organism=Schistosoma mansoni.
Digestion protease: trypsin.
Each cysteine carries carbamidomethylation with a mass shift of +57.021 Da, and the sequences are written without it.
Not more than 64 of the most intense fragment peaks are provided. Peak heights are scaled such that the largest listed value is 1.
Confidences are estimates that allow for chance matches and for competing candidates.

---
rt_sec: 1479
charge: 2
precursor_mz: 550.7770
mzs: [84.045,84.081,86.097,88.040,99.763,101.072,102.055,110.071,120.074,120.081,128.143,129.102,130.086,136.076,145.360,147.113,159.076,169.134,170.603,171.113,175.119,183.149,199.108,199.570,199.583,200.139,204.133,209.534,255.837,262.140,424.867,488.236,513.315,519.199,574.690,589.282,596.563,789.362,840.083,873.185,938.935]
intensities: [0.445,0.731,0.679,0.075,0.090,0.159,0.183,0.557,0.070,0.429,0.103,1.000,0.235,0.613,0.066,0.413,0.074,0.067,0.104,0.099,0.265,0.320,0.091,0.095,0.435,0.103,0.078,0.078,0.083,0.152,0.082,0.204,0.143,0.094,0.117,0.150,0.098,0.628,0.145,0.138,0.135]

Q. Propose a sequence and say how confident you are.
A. TPIAETPEDK 99%

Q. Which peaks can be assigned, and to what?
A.
129.10	y1-H2O
84.08	imm(K-NH3)
86.10	imm(L/I)
789.36	y7
84.05	imm(E-H2O)
147.11	y1
130.09	y1-NH3
488.24	y4
102.06	imm(E)
262.14	y2
589.28	y5
171.11	a2
199.11	b2
88.04	imm(D)

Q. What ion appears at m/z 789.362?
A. The peak at m/z 789.362 is y7: the last 7 residues (AETPEDK), charge 1+.

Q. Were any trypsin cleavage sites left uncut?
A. No site was missed.